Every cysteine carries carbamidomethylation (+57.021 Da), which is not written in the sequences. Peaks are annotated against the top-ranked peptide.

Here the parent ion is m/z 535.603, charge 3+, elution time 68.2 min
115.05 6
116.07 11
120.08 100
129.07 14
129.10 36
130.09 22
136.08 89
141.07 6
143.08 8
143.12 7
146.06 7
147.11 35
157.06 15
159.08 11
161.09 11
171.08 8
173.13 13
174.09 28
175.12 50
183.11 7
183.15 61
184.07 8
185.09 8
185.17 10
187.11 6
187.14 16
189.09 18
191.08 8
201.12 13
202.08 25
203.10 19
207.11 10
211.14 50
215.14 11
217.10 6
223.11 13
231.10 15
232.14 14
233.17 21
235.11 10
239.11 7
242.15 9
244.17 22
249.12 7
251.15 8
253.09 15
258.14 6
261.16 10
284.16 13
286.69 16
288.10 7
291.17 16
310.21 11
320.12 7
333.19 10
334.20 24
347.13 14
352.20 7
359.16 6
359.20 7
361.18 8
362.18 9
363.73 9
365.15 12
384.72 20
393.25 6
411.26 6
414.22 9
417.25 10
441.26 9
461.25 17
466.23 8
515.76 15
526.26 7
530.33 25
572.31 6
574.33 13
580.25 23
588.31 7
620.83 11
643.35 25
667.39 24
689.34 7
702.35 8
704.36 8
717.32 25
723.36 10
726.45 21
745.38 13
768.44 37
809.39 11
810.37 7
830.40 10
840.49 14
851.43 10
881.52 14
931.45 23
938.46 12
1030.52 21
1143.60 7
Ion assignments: 129.10 is y1-H2O, 130.09 is y1-NH3, 136.08 is immonium Y, 147.11 is y1, 174.09 is a2, 184.07 is b2-H2O, 202.08 is b2, 291.17 is y3, 310.21 is internal PIV, 347.13 is b3-H2O, 352.20 is internal TLH, 359.16 is y7²⁺, 365.15 is b3, 411.26 is internal PIVT, 414.22 is y12³⁺, 466.23 is y9²⁺, 515.76 is y10²⁺, 572.31 is y11²⁺, 580.25 is y6, 620.83 is y12²⁺, 702.35 is y13²⁺, 717.32 is y7, 830.40 is y8, 931.45 is y9, 1030.52 is y10, 1143.60 is y11
Peptide call: NSYPIVTLHSSDGSK, secure
Chemical formula: C69H109N19O25
Monoisotopic mass: 1603.7842 Da
From protein: Late endosomal/lysosomal adaptor and MAPK and MTOR activator 5 (lmtr-5, O17268)
Position in protein: 64-78
Taxon: Caenorhabditis elegans
Observed mass: 1603.787 Da

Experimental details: Species in the dataset: Caenorhabditis elegans and Homo sapiens. Protein digestion was performed with trypsin. For these measurements the instrument was Q Exactive HF and fragmentation was done by HCD.